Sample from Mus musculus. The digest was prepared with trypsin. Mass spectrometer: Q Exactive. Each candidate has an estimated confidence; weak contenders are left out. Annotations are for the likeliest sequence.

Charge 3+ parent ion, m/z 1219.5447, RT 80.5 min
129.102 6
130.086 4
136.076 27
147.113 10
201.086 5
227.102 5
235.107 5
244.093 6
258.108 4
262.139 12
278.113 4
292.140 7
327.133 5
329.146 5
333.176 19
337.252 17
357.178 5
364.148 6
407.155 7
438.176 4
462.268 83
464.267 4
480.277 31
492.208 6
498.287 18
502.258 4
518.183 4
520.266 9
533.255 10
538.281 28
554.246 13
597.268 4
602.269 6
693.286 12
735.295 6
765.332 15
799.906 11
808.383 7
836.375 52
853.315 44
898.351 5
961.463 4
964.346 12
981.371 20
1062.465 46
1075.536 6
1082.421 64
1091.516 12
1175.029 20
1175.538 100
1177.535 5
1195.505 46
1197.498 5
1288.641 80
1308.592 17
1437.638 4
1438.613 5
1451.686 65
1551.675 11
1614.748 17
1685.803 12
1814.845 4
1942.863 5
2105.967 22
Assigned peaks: y1 147.113; y2 262.139; y3 333.176; y5 533.255; y6 693.286; y7 853.315; y8 981.371; y9 1082.421; y10 1195.505; y11 1308.592; y12 1437.638; y13 1551.675; b2 292.140; b4 602.269; b5 765.332; b6 836.375; b8 1062.465; b9 1175.538; b10 1288.641; b11 1451.686; b12 1614.748; b13 1685.803; b14 1814.845; b16 2105.967; b18++ 1175.029; y1-H2O 129.102; y1-NH3 130.086; y8-NH3 964.346; int. AE 201.086; int. PE 227.102; int. YA 235.107; int. NE 244.093; int. EQ 258.108; int. YN 278.113; int. YY 327.133; int. AEQ 329.146; int. NEI 357.178; int. YAE 364.148; int. YNE 407.155; int. YAEQ 492.208; Y immonium 136.076
Peptide candidates:
1. H(+57.02)PYFYAPELLYYAEQYNEILTQC(+57.02)C(+57.02)AEADK	weak
2. (+57.02)-HPYFYAPELLYYAEQYNEILTQC(+57.02)C(+57.02)AEADK	very weak
Measured neutral mass: 3655.612 Da